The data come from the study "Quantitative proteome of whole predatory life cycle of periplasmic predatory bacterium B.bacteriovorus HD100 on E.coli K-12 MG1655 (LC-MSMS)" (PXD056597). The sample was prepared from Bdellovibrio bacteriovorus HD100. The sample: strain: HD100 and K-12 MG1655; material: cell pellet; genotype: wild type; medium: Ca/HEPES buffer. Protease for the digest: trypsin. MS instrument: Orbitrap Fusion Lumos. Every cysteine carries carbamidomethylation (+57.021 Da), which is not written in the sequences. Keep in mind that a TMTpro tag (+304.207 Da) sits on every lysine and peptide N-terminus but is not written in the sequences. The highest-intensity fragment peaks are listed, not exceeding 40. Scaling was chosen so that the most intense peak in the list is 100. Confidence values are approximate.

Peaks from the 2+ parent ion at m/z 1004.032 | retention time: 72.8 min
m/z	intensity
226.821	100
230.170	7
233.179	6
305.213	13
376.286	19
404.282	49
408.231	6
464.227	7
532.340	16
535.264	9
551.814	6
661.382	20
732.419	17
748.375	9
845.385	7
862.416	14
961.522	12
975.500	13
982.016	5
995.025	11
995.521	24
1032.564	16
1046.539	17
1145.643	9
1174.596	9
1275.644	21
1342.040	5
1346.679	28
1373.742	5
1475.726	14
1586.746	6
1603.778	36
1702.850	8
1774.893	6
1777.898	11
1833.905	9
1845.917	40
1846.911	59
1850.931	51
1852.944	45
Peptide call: VQEATQAINNVAGTMR
Certainty: 99%
PTMs: only the fixed ones
Matched intensity: 53%
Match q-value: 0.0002
From protein: Uncharacterized protein (Bd0523, Q6MQE7)
Order not shown by the fragments: G13-R16
Peaks accounted for: y4 (464.227) | y5 +A (535.264) | y7 +NV (748.375) | y8 +N (862.416) | y9 +I (975.500) | y10 +A (1046.539) | y11 +Q (1174.596) | y12 +T (1275.644) | y13 +A (1346.679) | y14 +E (1475.726) | y15 +Q (1603.778) | b1 +V (404.282) | b2 +Q (532.340) | b3 +E (661.382) | b4 +A (732.419) | b6 +TQ (961.522) | b7 +A (1032.564) | b8 +I (1145.643) | b10 +NN (1373.742) | y8-NH3 (845.385) | y15-NH3 (1586.746) | a1 (376.286) | precursor-H2O++ (995.025) | precursor-NH3++ (995.521) | cleaved tag (305.213)